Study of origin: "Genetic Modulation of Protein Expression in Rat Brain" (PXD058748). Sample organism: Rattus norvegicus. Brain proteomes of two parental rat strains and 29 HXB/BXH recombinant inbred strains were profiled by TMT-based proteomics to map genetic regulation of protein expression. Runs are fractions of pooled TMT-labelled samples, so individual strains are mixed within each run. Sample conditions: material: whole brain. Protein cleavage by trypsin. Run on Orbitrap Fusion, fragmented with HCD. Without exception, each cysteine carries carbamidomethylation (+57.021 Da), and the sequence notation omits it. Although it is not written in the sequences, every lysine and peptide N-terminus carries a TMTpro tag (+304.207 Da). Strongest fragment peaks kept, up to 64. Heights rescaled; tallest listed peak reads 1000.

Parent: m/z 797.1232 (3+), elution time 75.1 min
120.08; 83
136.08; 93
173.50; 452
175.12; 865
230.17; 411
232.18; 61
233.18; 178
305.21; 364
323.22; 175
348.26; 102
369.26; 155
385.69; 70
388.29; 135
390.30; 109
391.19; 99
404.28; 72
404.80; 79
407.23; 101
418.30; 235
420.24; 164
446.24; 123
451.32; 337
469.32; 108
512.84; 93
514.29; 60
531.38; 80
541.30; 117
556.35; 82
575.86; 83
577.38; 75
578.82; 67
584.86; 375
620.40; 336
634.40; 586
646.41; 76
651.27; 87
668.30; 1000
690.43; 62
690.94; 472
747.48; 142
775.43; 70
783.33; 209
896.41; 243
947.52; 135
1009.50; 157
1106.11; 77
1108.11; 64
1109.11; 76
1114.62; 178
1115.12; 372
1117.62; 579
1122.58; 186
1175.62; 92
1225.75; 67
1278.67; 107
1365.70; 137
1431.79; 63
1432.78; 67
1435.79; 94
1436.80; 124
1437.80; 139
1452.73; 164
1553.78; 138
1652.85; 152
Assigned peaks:
* 175.12 = y1+ +R
* 391.19 = y3+ +TD
* 668.30 = y5+ +NY
* 783.33 = y6+ +D
* 896.41 = y7+ +L
* 1009.50 = y8+ +L
* 1122.58 = y9+ +L
* 1278.67 = y11+ +GV
* 1365.70 = y12+ +S
* 1452.73 = y13+ +S
* 1553.78 = y14+ +T
* 1652.85 = y15+ +V
* 369.26 = b1++ +K
* 469.32 = b3++ +VT
* 512.84 = b4++ +S
* 556.35 = b5++ +S
* 584.86 = b6++ +G
* 634.40 = b7++ +V
* 690.94 = b8++ +L
* 747.48 = b9++ +L
* 651.27 = y5-NH3+
* 575.86 = b6-H2O++
* 136.08 = immonium Y
* 305.21 = intact tag
Possible peptides:
#1 KVTSSGVLLLDNYTDR	very strong, 99%
Modified residues: only the fixed ones; Precursor mass error: -1.3 ppm; Backbone bonds with an ion: 13 of 15; Protein match: 3',5'-cyclic-AMP phosphodiesterase 4B (Pde4b, P14646); Position in protein: 537-552; Organism: Rattus norvegicus; Residues whose order the peaks leave open: N12-Y13, T14-D15